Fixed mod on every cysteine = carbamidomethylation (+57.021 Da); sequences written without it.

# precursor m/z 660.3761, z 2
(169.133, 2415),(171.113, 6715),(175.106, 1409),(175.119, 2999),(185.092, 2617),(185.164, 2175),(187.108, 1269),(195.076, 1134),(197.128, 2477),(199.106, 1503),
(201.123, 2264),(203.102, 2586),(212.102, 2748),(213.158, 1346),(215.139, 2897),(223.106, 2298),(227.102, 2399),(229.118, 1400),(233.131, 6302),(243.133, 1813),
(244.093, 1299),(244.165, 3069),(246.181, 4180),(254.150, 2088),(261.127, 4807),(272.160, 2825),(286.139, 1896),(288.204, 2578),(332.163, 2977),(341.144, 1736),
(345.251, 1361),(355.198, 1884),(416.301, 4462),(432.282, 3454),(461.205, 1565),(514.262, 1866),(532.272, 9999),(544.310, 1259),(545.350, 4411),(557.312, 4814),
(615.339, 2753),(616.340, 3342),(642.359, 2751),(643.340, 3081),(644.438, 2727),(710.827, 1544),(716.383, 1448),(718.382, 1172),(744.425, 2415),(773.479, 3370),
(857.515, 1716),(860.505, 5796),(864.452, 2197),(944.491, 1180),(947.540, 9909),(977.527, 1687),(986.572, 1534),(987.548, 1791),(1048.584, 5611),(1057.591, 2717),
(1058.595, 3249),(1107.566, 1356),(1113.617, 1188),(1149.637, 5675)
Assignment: GITTSSEVLSVVK (very strong, 99%)
Modifications: none
Calculated monoisotopic mass: 1318.7344 Da
Error: +2.5 ppm
Intensity explained: 32%
Bond coverage: 9 of 12
From protein: General secretion pathway protein E (gspE, O67452)
Protein positions: 457-469
Protein's organism: Aquifex aeolicus
Neutral mass: 1318.738 Da
Residues whose order the peaks leave open: G1-I2, V8-L9, V12-K13
Ion assignments:
947.540  y9
171.113  b2
860.505  y8
1149.637  y11
1048.584  y10
246.181  y2
432.282  y4
773.479  y7
244.165  a3
272.160  b3
644.438  y6
254.150  b3-H2O
355.198  b4-H2O
345.251  y3

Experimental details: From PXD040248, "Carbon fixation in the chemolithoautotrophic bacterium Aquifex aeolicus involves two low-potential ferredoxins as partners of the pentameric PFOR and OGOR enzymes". The material is from Aquifex aeolicus. Sample details: strain: VF5; material: cells; medium: SME mineral medium with thiosulfate under H2/CO2; time: late exponential phase; extract: total protein extract (5% SDS), S-Trap digestion. Protease for the digest: trypsin. The spectra come from Q Exactive, and fragmentation was by HCD.